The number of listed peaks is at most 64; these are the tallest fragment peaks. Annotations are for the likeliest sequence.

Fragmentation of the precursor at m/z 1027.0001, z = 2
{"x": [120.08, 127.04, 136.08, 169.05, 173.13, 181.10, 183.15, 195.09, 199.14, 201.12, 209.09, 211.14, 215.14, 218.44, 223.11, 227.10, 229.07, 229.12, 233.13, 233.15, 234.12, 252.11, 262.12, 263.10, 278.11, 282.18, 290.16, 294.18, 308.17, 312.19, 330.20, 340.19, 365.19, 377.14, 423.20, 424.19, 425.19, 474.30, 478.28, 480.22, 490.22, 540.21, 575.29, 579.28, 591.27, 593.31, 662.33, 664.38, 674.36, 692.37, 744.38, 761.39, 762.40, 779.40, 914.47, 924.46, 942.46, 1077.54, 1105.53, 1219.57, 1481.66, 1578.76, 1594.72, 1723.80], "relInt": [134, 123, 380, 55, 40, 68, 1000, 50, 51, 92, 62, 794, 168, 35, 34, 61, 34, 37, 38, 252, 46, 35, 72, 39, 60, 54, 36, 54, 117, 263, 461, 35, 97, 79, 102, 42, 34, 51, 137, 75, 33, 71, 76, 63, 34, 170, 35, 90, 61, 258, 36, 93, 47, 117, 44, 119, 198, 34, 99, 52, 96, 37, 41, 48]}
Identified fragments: 233.15 (y2); 330.20 (y3); 308.17 (b3); 365.19 (b4); 478.28 (b5); 593.31 (b6); 692.37 (b7); 779.40 (b8); 942.46 (b9); 1105.53 (b10); 1219.57 (b11); 1481.66 (b13); 1594.72 (b14); 1723.80 (b15); 215.14 (y2-H2O); 312.19 (y3-H2O); 290.16 (b3-H2O); 575.29 (b6-H2O); 674.36 (b7-H2O); 761.39 (b8-H2O); 924.46 (b9-H2O); 664.38 (a7); 914.47 (a9); 1077.54 (a10); 183.15 (internal PL-CO); 195.09 (internal GH); 201.12 (internal LD-CO); 209.09 (internal EP-H2O); 211.14 (internal PL); 227.10 (internal EP); 229.12 (internal LD); 234.12 (internal NF-CO); 252.11 (internal GHG); 262.12 (internal NF); 263.10 (internal FD); 278.11 (internal YN); 340.19 (internal IEP); 377.14 (internal NFD); 423.20 (internal HGLD); 540.21 (internal YNFD); 120.08 (immonium F); 136.08 (immonium Y)
Top candidate: LGHGLDVSYYNFDIEPLT - secure
Modifications: none
Chemical formula: C95H137N21O30
Precursor error: +0.8 ppm
Intensity explained: 85%
Protein match: Uncharacterized protein (AFUA_1G13670, E9R0F1)

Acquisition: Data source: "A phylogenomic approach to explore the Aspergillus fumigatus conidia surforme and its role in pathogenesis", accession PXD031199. Sample conditions: material: conidial surface peptides (trypsin shaving); medium: potato dextrose agar. Proteolysis was carried out with trypsin. Source instrument: Q Exactive HF.